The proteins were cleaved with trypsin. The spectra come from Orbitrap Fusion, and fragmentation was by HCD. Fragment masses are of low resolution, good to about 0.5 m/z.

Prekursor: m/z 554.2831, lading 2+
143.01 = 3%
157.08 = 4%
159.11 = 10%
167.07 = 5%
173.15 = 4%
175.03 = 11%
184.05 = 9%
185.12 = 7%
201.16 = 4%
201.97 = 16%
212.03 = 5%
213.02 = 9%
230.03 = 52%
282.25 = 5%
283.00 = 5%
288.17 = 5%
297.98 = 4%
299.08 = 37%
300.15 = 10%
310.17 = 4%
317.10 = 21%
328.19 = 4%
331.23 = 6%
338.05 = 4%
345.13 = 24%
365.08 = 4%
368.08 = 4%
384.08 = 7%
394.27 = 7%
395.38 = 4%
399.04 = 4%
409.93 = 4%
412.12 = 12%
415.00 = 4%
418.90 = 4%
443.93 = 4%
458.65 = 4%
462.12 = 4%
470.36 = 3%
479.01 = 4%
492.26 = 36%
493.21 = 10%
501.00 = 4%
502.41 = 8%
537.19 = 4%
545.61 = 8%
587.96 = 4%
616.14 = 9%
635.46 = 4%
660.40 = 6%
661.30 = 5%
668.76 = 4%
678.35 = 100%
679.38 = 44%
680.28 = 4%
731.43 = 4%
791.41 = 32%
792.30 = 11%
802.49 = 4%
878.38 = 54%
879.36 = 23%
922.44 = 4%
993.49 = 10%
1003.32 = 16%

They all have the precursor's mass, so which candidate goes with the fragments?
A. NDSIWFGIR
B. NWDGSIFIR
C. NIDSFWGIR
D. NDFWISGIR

It's A: NDSIWFGIR. In terms of matched b and y ions, the counts are 11 for A, 4 for B, 5 for C and 8 for D.

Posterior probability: 0.99
Identified fragments: y1 at 175.03 | y2 at 288.17 | y3 at 345.13 | y4 at 492.26 | y5 at 678.35 | y6 at 791.41 | y7 at 878.38 | y8 at 993.49 | b2 at 230.03 | b3 at 317.10 | b5 at 616.14 | y1-H2O at 157.08 | y3-NH3 at 328.19 | b2-H2O at 212.03 | b2-NH3 at 213.02 | b3-H2O at 299.08 | b4-H2O at 412.12 | a2 at 201.97 | imm(W) at 159.11 | y4 M+1 at 493.21 | y5 M+1 at 679.38 | y6 M+1 at 792.30 | y7 M+1 at 879.36